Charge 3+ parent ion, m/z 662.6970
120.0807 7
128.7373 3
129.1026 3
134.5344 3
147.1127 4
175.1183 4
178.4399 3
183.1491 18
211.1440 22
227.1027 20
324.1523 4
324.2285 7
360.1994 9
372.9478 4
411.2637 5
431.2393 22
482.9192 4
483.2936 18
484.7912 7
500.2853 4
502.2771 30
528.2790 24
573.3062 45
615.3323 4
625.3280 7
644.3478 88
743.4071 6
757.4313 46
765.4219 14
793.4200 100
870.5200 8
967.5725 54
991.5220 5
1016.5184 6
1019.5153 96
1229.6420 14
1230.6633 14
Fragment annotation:
y1: 175.1183
y4: 360.1994
y5: 431.2393
y6: 502.2771
y7: 573.3062
y8: 644.3478
y9: 757.4313
y10: 870.5200
y11: 967.5725
b4: 528.2790
b5: 625.3280
b7: 793.4200
b9: 1019.5153
b11: 1229.6420
b11 2+: 615.3323
a4: 500.2853
a7: 765.4219
a9: 991.5220
internal PL-CO: 183.1491
internal PL: 211.1440
internal EP: 227.1027
internal PLI: 324.2285
Leading candidate: RLEEPPAPEPLIAAAAGAGR, 99%
Molecular formula: C87H144N26O27
Error: -0.1 ppm
Explained intensity: 87%
Bonds covered: 12 of 19
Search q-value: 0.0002
Residues the ladder does not order: R1-E4, P6-A7, P8-E9, G17-G19

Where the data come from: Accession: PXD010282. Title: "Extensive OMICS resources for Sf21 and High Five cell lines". Species listed for the study: Spodoptera frugiperda and Trichoplusia ni. Recorded for this sample: strain: High Five; material: cells; extract: tryptic peptides, high pH reversed-phase prefractionated; method: MaxQuant Andromeda peak list, HCD FTMS. Digestion was done with trypsin. Fragment m/z values are singly charged equivalents where a charge could be assigned, and as recorded otherwise.